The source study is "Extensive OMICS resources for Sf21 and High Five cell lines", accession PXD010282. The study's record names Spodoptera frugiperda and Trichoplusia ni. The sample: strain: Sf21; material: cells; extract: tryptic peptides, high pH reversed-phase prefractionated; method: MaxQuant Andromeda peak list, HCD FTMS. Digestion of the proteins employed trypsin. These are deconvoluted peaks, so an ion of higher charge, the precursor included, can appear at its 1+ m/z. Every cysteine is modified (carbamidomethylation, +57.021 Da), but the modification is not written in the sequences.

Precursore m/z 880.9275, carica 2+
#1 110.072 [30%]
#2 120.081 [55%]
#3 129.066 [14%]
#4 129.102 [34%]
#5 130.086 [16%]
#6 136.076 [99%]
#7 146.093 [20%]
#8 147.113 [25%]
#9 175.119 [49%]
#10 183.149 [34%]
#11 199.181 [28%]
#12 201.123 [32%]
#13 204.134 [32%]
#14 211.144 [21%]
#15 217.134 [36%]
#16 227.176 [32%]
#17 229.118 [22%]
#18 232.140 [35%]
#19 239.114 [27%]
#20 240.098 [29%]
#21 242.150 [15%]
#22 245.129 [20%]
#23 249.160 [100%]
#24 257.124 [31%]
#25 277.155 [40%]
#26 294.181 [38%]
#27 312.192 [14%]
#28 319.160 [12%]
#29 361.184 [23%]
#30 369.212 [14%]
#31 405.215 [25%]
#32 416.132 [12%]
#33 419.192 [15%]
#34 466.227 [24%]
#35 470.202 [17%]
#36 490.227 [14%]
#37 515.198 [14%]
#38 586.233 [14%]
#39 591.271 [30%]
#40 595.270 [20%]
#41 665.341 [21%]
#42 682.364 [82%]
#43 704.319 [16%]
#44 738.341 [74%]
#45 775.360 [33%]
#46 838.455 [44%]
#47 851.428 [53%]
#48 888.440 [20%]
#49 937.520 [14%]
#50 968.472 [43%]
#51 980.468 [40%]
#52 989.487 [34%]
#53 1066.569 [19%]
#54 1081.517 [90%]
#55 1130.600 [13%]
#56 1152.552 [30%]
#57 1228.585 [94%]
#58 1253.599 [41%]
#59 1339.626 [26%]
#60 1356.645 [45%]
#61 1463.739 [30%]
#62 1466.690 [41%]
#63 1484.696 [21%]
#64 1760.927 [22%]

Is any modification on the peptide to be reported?
No, none.

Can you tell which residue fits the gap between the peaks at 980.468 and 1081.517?
Here the gap is 101.049, a match for threonine (T) with its residue mass of 101.048.

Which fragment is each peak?
175.119  y1 +R
232.140  y2 +G
361.184  y3 +E
490.227  y4 +E
591.271  y5 +T
738.341  y6 +F
851.428  y7 +I
980.468  y8 +E
1081.517  y9 +T
1228.585  y10 +F
1356.645  y11 +Q
1484.696  y12 +Q
277.155  b2 +YI
405.215  b3 +Q
1339.626  y11-17
1466.690  y12-18
249.160  a2
242.150  internal-IQ
257.124  internal-QQ
120.081  immonium F
136.076  immonium Y

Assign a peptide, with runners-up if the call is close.
1) YIQQFTEIFTEEGR - confident

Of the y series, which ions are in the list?
y1, y2, y3, y4, y5, y6, y7, y8, y9, y10, y11 and y12.

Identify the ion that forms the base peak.
Peak m/z 249.160 -> a2: the first 2 residues (YI), charge 1+, minus CO.